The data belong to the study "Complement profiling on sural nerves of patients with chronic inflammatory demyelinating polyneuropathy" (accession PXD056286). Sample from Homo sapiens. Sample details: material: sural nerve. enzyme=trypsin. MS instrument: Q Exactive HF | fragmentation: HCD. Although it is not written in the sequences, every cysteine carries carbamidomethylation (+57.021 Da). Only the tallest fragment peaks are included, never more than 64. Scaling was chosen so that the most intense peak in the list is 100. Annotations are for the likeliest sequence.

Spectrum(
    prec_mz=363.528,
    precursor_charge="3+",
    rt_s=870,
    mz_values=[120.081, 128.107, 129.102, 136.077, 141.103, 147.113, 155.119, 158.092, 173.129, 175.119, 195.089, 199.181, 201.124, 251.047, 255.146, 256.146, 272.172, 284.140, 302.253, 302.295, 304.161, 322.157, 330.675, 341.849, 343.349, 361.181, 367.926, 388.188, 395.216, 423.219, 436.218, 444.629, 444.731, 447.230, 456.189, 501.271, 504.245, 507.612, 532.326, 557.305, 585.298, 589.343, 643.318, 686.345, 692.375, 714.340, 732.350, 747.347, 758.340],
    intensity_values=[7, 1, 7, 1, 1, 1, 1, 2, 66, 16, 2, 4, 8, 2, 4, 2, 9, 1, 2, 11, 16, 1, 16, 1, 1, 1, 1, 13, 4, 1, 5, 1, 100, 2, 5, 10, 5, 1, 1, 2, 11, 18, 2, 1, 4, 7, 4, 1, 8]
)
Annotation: 175.119 = y1, 304.161 = y2, 504.245 = y4, 330.675 = y5++, 388.188 = y6++, 444.731 = y7++, 501.271 = y8++, 201.124 = b2, 158.092 = y1-NH3, 643.318 = y5-NH3, 322.157 = y5-NH3++, 758.340 = y6-NH3, 436.218 = y7-NH3++, 173.129 = a2
Ranked matches:
* SLLDRAEER (99%)
Molecular formula: C44H77N15O17
Calculated mass: 1087.5622 Da
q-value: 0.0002
Protein match: Spectrin alpha chain, erythrocytic 1 (SPTA1, P02549)
Location: 1066-1074
Stretches of unproven order: A6-E7